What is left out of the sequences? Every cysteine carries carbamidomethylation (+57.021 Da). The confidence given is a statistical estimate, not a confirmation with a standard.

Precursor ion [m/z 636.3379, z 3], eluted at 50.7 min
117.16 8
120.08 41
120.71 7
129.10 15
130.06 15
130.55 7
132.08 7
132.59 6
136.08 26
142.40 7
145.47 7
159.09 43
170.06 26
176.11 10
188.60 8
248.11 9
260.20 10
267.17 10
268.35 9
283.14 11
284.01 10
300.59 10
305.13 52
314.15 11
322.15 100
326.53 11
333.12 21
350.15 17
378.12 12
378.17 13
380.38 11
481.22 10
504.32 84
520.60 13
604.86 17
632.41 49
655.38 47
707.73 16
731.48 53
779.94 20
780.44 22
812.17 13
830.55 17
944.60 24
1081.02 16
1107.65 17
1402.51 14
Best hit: WYFTTTYNVVKPFLK
Reliability: 99%
Elemental formula: C96H135N19O22; Mass error: -5.8 ppm; From protein: Retinaldehyde-binding protein 1 (RLBP1, P12271); Organism: Homo sapiens; Neutral mass: 1905.992 Da; Residues the ladder does not order: W1-Y2, F3-T4, P12-F13, L14-K15
Ions assigned: imm. F at 120.08 | y(1)-18 at 129.10 | imm. Y at 136.08 | imm. W at 159.09 | y(2) at 260.20 | a(2) at 322.15 | b(2) at 350.15 | y(4) at 504.32 | y(10)^2 at 604.86 | y(5) at 632.41 | y(11)^2 at 655.38 | y(6) at 731.48 | y(7) at 830.55 | y(8) at 944.60 | y(9) at 1107.65

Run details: The sample was sourced from Homo sapiens. Fragmentation was done with HCD.